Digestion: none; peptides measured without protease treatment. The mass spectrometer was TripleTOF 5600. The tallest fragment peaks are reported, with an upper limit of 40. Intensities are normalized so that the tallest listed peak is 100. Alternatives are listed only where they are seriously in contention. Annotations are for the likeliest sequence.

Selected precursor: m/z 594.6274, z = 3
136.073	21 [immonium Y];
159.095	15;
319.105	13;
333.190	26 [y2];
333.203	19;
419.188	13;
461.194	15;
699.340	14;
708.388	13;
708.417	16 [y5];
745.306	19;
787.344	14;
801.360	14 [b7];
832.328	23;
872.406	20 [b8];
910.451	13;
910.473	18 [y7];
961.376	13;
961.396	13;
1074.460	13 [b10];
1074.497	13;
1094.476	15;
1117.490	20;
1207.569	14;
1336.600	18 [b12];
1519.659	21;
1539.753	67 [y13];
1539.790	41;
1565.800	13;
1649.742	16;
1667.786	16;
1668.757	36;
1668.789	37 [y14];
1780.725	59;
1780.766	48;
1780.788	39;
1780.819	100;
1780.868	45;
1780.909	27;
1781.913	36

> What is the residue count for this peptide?
Residues: 15.

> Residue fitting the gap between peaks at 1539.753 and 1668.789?
The observed gap, 129.036, agrees with the residue mass of glutamate (E), 129.043.

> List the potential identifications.
IESREEGASDYVLWK (prob. 0.99)

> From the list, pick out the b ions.
b7, b8, b10 and b12.